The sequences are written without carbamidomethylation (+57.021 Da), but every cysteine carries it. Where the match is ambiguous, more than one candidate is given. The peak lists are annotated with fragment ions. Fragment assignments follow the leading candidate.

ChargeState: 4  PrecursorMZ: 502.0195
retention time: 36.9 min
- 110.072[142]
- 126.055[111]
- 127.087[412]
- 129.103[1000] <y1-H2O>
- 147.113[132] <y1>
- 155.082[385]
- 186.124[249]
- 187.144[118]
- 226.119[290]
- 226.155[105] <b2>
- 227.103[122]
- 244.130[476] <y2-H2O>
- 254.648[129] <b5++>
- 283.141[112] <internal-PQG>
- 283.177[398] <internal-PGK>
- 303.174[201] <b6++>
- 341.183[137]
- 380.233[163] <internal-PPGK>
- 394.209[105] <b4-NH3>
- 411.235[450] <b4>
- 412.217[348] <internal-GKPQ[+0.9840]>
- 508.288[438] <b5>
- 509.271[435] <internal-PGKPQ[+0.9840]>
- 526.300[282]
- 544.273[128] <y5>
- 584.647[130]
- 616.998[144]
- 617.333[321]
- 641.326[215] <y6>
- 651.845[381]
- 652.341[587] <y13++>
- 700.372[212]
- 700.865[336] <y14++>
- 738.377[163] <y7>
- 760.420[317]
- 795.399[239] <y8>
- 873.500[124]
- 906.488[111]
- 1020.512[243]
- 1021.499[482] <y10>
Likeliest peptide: KPQGPPPPGKPQ[+0.9840]GPPPQGDK
Match confidence: very likely
Other contenders: KPQGPPPPGKPQGPPPQGDK as its M+1 isotope (long shot); KPQ[+0.9840]GPPPPGKPQGPPPQGDK (long shot)
Modified residues: deamidation on Q12
Error: +3.0 ppm
Intensity explained: 61%
Order not fixed by the main ion series: K1-P2, Q3-G4, P8-K10, P11-Q12, P16-D19

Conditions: The sample comes from Homo sapiens. The method of fragmentation was HCD.